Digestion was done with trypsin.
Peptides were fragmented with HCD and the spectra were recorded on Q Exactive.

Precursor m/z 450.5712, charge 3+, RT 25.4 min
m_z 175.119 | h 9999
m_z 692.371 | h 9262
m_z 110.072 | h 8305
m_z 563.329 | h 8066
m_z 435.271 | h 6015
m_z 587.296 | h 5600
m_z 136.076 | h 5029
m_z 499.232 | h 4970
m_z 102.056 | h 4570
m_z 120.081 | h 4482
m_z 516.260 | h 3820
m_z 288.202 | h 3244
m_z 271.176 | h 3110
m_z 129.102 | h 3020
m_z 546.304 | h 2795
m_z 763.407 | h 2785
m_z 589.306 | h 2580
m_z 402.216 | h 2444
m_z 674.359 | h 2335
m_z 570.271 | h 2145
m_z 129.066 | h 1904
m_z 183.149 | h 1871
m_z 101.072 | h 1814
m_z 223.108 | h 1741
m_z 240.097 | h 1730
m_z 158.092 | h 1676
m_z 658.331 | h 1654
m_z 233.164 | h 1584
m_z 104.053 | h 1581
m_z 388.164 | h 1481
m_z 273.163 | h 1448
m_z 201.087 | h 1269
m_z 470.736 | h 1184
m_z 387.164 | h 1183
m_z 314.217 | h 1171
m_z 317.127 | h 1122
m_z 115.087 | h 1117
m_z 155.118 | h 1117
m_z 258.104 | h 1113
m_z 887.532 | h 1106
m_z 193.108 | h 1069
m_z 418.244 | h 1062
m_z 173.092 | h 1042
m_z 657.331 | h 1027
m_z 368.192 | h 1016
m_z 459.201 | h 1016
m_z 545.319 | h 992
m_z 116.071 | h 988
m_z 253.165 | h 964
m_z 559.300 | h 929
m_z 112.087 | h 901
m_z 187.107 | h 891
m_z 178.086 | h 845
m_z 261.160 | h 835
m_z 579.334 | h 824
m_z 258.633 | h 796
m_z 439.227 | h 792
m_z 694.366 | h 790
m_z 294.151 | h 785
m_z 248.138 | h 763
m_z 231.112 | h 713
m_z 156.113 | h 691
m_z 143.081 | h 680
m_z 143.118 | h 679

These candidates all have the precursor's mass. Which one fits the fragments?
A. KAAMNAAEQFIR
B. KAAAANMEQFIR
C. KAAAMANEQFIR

Answer: A

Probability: 99%
Annotated peaks: 175.12 [y1] | 692.37 [y5] | 563.33 [y4] | 435.27 [y3] | 587.30 [b6] | 499.23 [b5-NH3] | 102.06 [Imm-E] | 120.08 [Imm-F] | 516.26 [b5] | 288.20 [y2] | 271.18 [b3] | 546.30 [y4-NH3] | 763.41 [y6] | 402.22 [b4] | 674.36 [y5-H2O] | 570.27 [b6-NH3] | 101.07 [Imm-Q] | 158.09 [y1-NH3] | 658.33 [b7] | 233.16 [internal FI-CO] | 104.05 [Imm-M] | 388.16 [internal AAMN] | 201.09 [internal AE] | 317.13 [internal AMN] | 115.09 [internal AA-CO] | 418.24 [y3-NH3] | 173.09 [internal AE-CO] | 545.32 [y4-H2O] | 253.17 [b3-H2O] | 559.30 [a6] | 112.09 [Imm-R-NH3] | 261.16 [internal FI] | 258.63 [b5++] | 294.15 [b6++] | 143.08 [internal AA]